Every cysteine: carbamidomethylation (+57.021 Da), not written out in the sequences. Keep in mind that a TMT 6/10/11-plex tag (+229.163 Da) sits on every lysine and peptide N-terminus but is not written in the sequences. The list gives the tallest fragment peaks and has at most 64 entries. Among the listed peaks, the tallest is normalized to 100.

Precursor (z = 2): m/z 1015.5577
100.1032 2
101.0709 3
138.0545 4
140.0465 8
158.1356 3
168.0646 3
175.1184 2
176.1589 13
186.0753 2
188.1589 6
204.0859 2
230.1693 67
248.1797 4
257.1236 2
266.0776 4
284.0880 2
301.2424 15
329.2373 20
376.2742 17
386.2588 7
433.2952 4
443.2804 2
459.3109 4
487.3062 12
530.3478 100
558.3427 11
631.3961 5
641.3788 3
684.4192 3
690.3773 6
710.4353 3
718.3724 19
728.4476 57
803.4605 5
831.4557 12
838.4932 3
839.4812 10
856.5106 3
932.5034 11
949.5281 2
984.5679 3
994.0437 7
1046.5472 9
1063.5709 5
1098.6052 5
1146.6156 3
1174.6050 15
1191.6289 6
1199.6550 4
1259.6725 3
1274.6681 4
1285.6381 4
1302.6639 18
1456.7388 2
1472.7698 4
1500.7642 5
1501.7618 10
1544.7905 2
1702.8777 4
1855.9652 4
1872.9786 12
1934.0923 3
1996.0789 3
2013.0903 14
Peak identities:
101.0709: imm(Q)
230.1693: whole tag
257.1236: internal-QQ
301.2424: a1
329.2373: b1
376.2742: y1
386.2588: b2
433.2952: y2
459.3109: a3
487.3062: b3
530.3478: y3
558.3427: b4
631.3961: y4
690.3773: a5
710.4353: y5-H2O
718.3724: b5
728.4476: y5
803.4605: a6
831.4557: b6
838.4932: y6-H2O
839.4812: y6-NH3
856.5106: y6
932.5034: b7
984.5679: y7
1046.5472: b8
1098.6052: y8
1146.6156: a9
1174.6050: b9
1199.6550: y9
1274.6681: a10
1285.6381: b10-NH3
1302.6639: b10
1472.7698: y11
1500.7642: b12
Candidate sequences:
1. VGTACLTNQQPTPGK | 0.99
Modifications: only the fixed ones; Backbone bonds with an ion: 14 of 14; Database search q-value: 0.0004; Stretches of unproven order: none

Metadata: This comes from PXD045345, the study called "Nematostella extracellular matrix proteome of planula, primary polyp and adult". Origin (species): Nematostella vectensis. Sample details: material: decellularized mesoglea (extracellular matrix). The digest was prepared with trypsin. Acquisition was done on Q Exactive.